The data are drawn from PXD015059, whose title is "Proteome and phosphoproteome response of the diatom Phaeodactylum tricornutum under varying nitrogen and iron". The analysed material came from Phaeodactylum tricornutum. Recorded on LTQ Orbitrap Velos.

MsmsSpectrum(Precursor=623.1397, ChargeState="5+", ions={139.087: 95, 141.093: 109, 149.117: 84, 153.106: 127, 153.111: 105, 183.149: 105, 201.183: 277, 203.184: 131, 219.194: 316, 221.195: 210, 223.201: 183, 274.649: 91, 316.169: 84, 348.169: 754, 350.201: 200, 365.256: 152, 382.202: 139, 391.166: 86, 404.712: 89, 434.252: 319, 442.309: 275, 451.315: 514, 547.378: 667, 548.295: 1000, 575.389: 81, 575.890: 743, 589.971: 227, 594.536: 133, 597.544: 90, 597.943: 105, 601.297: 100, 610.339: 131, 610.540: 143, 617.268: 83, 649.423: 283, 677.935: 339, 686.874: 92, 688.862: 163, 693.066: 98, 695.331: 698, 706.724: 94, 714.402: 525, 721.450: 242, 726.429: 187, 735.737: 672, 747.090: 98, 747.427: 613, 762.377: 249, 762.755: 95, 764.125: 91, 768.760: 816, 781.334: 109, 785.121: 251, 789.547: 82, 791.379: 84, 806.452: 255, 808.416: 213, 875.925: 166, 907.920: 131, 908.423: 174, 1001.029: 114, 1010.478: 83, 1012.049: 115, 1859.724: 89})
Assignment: (+304.21)-ENM(+15.99)LVSRPEM(+15.99)M(+15.99)SGFGPIK(+304.21)K(+304.21) 98%
Formula: C114[13C]21H227N34[15N]3O39S3
Precursor error: -2.4 ppm
Intensity explained: 55%
Fragment annotation: y1 = 451.315; y2++ = 442.309; y4++ = 547.378; y4+++ = 365.256; y5++ = 575.890; y6++ = 649.423; y7++ = 677.935; y8++ = 721.450; y13+++ = 706.724; y14+++ = 735.737; y15+++ = 768.760; y16+++ = 806.452; b1 = 434.252; b2 = 548.295; b3 = 695.331; b4 = 808.416; b9++ = 688.862; b10++ = 762.377; b13++ = 907.920; parent-CH4SO^5 = 610.339; parent-CH4SO^5 M+1 = 610.540; b13++ M+1 = 908.423